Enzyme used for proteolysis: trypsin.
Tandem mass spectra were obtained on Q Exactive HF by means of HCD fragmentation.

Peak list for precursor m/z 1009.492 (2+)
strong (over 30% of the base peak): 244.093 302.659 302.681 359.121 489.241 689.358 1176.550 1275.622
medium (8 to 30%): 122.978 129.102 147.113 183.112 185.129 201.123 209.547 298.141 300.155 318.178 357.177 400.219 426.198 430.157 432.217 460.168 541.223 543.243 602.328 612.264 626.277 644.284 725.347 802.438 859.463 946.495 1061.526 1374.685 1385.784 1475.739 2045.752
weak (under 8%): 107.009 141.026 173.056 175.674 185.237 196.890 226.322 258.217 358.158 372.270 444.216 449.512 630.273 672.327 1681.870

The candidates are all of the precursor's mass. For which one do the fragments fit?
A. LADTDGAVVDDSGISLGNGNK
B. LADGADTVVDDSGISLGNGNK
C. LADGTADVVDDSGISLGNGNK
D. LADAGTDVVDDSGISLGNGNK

B, which is LADGADTVVDDSGISLGNGNK. Count of matched b and y ions: 16 for A, 19 for B, 17 for C and 16 for D.

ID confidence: 99%
Assigned peaks:
129.102: y1-H2O
147.113: y1
173.056: DG internal
183.112: TV-H2O internal
185.129: b2
201.123: TV internal
244.093: ADG internal
300.155: b3
318.178: y3
357.177: b4
359.121: DGAD internal
432.217: y4
489.241: y5
543.243: b6
602.328: y6
626.277: b7-H2O
644.284: b7
672.327: y7-NH3
689.358: y7
725.347: b8-H2O
802.438: y8
859.463: y9
946.495: y10
1061.526: y11
1176.550: y12
1275.622: y13
1374.685: y14
1475.739: y15